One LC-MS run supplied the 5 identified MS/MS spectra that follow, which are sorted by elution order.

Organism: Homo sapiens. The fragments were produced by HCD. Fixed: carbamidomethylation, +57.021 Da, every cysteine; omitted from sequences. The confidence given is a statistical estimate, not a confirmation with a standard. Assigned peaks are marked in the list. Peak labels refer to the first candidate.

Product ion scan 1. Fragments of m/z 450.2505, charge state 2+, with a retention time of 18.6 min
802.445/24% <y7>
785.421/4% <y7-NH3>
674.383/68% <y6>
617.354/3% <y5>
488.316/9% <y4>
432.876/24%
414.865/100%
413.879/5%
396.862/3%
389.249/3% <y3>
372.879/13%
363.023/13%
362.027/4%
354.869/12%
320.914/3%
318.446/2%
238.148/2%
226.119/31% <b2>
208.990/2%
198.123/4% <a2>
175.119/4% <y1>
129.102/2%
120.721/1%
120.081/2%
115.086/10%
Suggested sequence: PQGEVITR [confident, 99%]
Calculated mass: 898.4872 Da
Stretches of unproven order: I6-T7

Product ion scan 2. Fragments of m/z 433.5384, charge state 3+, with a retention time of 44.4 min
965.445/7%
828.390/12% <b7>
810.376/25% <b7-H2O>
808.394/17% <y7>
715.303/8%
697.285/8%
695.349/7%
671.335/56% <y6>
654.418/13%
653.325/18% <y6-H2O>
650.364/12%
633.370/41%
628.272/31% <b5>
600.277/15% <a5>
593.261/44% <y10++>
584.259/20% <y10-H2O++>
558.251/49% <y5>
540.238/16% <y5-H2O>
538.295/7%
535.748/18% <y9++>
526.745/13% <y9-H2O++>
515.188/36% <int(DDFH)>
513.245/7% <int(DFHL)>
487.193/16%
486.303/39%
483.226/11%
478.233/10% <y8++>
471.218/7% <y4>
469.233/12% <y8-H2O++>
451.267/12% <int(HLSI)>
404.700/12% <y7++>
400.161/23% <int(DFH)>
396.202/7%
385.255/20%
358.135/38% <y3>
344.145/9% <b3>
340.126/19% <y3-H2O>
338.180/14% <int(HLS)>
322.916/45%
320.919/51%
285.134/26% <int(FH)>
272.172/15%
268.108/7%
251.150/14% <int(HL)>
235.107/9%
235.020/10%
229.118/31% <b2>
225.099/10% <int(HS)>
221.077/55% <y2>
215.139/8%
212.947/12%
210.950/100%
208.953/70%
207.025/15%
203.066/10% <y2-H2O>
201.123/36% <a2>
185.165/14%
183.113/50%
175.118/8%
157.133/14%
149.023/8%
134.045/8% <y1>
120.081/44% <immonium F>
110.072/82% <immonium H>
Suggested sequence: LDDFHLSIHSD [confident, 99%]
Calculated mass: 1297.5939 Da
Stretches of unproven order: none

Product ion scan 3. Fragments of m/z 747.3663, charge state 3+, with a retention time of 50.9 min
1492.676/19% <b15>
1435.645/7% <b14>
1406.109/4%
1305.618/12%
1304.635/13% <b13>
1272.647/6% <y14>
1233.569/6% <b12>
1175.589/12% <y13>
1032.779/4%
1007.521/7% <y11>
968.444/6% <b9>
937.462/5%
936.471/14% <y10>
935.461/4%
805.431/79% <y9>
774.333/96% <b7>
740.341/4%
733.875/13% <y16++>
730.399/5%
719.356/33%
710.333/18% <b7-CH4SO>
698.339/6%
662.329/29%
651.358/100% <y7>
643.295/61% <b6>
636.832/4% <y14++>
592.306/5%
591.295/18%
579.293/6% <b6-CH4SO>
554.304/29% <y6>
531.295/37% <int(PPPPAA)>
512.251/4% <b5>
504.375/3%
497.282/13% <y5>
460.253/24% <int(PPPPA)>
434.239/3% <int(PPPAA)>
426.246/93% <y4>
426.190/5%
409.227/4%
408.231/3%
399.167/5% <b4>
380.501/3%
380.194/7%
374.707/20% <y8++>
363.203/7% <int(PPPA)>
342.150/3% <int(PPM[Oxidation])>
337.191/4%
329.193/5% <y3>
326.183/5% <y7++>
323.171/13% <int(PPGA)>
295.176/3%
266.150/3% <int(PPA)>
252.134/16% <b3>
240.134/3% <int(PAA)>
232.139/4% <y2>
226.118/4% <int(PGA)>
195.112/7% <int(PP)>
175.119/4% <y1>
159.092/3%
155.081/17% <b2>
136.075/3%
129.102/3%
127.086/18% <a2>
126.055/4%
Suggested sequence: GPPM[Oxidation]LMMPPPPAAMGPPGAPPGR [confident, 98%]
Calculated mass: 2239.0774 Da
Stretches of unproven order: G1-P2, P11-A12

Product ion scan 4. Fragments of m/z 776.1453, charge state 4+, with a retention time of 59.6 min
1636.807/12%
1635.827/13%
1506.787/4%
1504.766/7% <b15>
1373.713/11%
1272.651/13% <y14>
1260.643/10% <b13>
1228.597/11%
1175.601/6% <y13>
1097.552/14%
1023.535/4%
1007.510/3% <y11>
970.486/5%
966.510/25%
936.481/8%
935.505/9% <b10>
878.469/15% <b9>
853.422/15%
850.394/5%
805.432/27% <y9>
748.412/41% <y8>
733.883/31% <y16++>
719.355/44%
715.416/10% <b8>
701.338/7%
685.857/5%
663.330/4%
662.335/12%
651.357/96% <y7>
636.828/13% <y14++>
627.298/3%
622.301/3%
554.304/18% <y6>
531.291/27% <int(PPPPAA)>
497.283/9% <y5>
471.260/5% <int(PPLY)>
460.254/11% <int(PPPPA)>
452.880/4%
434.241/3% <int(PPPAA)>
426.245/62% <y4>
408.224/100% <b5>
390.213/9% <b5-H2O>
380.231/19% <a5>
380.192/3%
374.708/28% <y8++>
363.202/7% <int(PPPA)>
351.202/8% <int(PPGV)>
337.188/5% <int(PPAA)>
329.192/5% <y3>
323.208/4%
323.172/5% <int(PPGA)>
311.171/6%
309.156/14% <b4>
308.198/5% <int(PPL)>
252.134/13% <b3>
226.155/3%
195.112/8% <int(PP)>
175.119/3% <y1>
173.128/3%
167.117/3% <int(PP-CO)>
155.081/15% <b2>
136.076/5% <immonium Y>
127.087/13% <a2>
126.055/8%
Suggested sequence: GPPGVPPLYGPPMLMMPPPPAAMGPPGAPPGR [confident, 99%]
Calculated mass: 3100.5523 Da
Stretches of unproven order: G1-P2, P6-L8, P11-M13, L14-M15, P20-A21, A22-M23, P30-G31

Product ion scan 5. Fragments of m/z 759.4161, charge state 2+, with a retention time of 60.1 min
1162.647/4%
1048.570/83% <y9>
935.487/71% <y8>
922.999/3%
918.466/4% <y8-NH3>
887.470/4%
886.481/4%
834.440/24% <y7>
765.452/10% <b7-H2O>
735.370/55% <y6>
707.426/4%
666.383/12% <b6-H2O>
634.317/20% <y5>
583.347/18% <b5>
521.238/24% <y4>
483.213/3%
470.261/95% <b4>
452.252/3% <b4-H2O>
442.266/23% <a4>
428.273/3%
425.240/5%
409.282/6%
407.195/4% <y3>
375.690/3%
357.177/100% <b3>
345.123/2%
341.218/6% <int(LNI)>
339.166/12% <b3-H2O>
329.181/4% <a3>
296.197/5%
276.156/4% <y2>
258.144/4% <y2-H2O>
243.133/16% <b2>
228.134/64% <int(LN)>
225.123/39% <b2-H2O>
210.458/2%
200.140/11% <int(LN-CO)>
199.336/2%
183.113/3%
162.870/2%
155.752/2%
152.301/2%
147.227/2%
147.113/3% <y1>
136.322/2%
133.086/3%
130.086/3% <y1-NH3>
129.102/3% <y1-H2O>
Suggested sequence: [Acetyl]-SLNIITVTLNMEK [confident, 99%]
Calculated mass: 1516.8171 Da
Stretches of unproven order: S1-L2